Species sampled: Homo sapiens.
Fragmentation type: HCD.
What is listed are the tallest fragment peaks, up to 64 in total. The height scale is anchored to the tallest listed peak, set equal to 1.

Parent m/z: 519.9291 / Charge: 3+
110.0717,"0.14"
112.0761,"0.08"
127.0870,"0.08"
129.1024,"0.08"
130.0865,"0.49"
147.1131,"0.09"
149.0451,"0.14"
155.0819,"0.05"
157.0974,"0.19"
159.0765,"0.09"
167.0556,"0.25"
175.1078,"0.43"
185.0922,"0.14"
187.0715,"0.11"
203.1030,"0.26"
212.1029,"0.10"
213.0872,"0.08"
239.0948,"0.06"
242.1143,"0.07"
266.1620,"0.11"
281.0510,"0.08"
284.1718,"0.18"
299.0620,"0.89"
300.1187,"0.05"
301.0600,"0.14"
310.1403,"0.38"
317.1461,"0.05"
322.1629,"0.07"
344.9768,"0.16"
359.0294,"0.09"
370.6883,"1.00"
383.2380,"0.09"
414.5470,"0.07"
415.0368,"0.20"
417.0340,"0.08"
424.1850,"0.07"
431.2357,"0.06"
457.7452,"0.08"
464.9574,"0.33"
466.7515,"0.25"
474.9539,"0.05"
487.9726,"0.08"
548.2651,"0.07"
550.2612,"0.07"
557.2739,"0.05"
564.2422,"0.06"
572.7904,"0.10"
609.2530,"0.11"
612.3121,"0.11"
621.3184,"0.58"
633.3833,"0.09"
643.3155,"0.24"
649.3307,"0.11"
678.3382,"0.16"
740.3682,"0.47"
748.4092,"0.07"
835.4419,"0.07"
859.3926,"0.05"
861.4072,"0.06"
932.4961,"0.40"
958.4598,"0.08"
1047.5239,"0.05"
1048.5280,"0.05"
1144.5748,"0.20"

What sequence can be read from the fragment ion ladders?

The 3+ precursor ion, m/z 519.9291, has neutral mass 1556.765 Da.

Reading from the C-terminal end, the y series starts at water plus a proton (19.018):
y1 147.1131: +128.0953 = K
y2 284.1718: +137.0587 = H
y3 383.2380: +99.0662 = V
y5 633.3833: +250.1453 = a gap that may be H + L/I (this step gives no order)
y6 748.4092: +115.0259 = D
y7 835.4419: +87.0327 = S
y8 932.4961: +97.0542 = P
y9 1047.5239: +115.0278 = D
y10 1144.5748: +97.0509 = P
Step from the last y ion to MH+: 413.20 = a gap, left open

b series, N-terminal end first, starting from the mass of a proton (1.007):
b2 203.1030: +202.0957 = a gap that may be A + M, or T + T (this step gives no order)
b? 317.1461: +114.0431 = tentatively N, or G + G

The complement of y 1144.5748 lies 97.06 from b 317.1461: P

Reading, N- to C-terminus: [202.0957][114.0431]PPDPSD[250.1453]VHK (unresolved stretches are given as masses).

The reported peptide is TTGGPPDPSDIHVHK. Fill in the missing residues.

Gap 202.0957 -> TT (202.095)
Gap 114.0431 -> GG (114.043)
Gap 250.1453 -> IH (250.143)
The peptide's calculated mass is 1556.758 Da.

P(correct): 0.99
Peak assignments: imm. H 110.0717; y1-H2O 129.1024; y1-NH3 130.0865; y1 147.1131; a2 175.1078; b2-H2O 185.0922; b2 203.1030; internal GGP 212.1029; b3-H2O 242.1143; y2-H2O 266.1620; y2 284.1718; internal DPS 300.1187; internal PPD 310.1403; b4 317.1461; y3 383.2380; y8-H2O++ 457.7452; y8++ 466.7515; internal PSDIH 550.2612; y10++ 572.7904; internal PPDPSD 609.2530; y11-H2O++ 612.3121; y11++ 621.3184; y5 633.3833; internal PSDIHV 649.3307; y13++ 678.3382; y6 748.4092; y7 835.4419; y8 932.4961; y9 1047.5239; y9 iso1 1048.5280; y10 1144.5748